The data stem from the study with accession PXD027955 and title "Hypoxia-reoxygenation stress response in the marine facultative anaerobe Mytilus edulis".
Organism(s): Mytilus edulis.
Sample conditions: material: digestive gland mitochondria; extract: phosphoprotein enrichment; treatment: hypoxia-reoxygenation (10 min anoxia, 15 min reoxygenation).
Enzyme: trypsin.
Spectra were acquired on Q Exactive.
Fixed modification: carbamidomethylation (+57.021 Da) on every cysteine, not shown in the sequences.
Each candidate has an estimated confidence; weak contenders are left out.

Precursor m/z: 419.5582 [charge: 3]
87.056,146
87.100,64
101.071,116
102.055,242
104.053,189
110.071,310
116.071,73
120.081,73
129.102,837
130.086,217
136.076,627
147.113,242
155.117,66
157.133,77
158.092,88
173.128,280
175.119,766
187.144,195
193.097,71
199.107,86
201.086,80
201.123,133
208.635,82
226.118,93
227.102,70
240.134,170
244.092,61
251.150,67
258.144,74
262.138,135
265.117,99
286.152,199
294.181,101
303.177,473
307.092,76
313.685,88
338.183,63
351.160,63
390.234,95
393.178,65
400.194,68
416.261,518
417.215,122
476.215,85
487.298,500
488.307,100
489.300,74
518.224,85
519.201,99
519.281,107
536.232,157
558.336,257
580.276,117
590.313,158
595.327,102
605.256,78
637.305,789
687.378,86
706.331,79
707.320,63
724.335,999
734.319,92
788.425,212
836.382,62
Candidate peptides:
- NPEKTEAAIQR (confidence 99%)
Monoisotopic mass: 1255.6521 Da | Precursor error: +0.6 ppm | Matched intensity: 31% | Stretches of unproven order: N1-K4
Peak labels: a1 = 87.056; imm(Q) = 101.071; imm(E) = 102.055; y1-NH3 = 158.092; y1 = 175.119; y3²⁺ = 208.635; b4-H2O²⁺ = 226.118; y2-NH3 = 286.152; y2 = 303.177; y3 = 416.261; y4 = 487.298; y5 = 558.336; y6 = 687.378; y7 = 788.425